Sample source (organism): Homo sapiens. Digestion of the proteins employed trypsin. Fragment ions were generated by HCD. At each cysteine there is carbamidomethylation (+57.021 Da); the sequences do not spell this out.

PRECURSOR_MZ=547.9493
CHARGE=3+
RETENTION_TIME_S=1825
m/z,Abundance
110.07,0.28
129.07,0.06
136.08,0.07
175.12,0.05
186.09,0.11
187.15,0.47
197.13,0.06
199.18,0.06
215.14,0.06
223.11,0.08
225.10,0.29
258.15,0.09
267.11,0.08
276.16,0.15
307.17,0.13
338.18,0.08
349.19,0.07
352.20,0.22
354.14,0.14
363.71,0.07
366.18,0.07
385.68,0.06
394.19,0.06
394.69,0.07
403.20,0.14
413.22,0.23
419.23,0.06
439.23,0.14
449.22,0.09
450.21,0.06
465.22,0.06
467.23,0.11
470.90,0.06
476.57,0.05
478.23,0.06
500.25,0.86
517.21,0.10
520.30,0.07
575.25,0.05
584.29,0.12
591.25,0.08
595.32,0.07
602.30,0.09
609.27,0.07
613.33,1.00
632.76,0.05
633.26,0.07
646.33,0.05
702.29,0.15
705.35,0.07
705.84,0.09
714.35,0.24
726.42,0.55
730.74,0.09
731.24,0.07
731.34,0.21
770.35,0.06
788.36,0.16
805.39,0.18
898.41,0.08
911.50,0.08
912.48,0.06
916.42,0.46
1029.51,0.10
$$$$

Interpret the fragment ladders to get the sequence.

Precursor at m/z 547.9493 and 3+, hence neutral mass 1640.826 Da.

The y ions, taken from the C-terminus, build up from water plus a proton (19.018):
y2 276.16: +257.14 = perhaps E + K, or R + T (order unknown)
y3 413.22: +137.06 = H
y4 500.25: +87.03 = S
y5 613.33: +113.08 = L/I
y6 726.42: +113.09 = L/I
y8 911.50: +185.08 = perhaps A + N, or G + Q (order unknown)
Subtract the last y ion from the whole peptide (MH+): 730.33 = a stretch of undetermined residues

b ladder from the N-terminus, baseline proton = 1.007:
b2 215.14: +214.13 = perhaps L/I + T (order unknown)
b3 352.20: +137.06 = H
b4 439.23: +87.03 = S
b5 602.30: +163.07 = Y
b6 731.34: +129.04 = possibly E
b7 788.36: +57.02 = G
b8 916.42: +128.06 = Q
b9 1029.51: +113.09 = L/I

Together the steps give <gap 214.13>HSY<gap 129.04>GQLLSH<gap 257.14>, with each open stretch written as its mass. L stands for leucine or isoleucine, which have the same mass.

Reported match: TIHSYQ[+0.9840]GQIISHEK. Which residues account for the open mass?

TI weighs 214.132, for the gap of 214.13.
Q[+0.9840] weighs 129.043, for the gap of 129.04.
EK weighs 257.138, for the gap of 257.14.
Total: 1640.816 Da calculated, 1640.826 Da from the precursor.

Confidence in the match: 0.98
Peak identities: 110.07 H immonium; 136.08 Y immonium; 186.09 int. GQ; 187.15 a(2); 197.13 b(2)-H2O; 215.14 b(2); 225.10 int. HS; 258.15 y(2)-H2O; 267.11 int. HE; 276.16 y(2); 307.17 y(5)(2+); 338.18 int. IHS; 352.20 b(3); 354.14 int. SHE; 363.71 y(6)(2+); 366.18 b(6)(2+); 385.68 b(7)-H2O(2+); 394.69 b(7)(2+); 413.22 y(3); 419.23 y(7)-NH3(2+); 439.23 b(4); 450.21 b(8)-NH3(2+); 467.23 int. ISHE; 476.57 y(12)(3+); 500.25 y(4); 517.21 int. HSYQ[+0.9840]; 584.29 b(5)-H2O; 595.32 y(5)-H2O; 602.30 b(5); 613.33 y(5); 705.35 y(12)-H2O(2+); 705.84 y(12)-NH3(2+); 714.35 y(12)(2+); 726.42 y(6); 731.34 b(6); 770.35 b(7)-H2O; 788.36 b(7); 898.41 b(8)-H2O; 911.50 y(8); 916.42 b(8); 1029.51 b(9)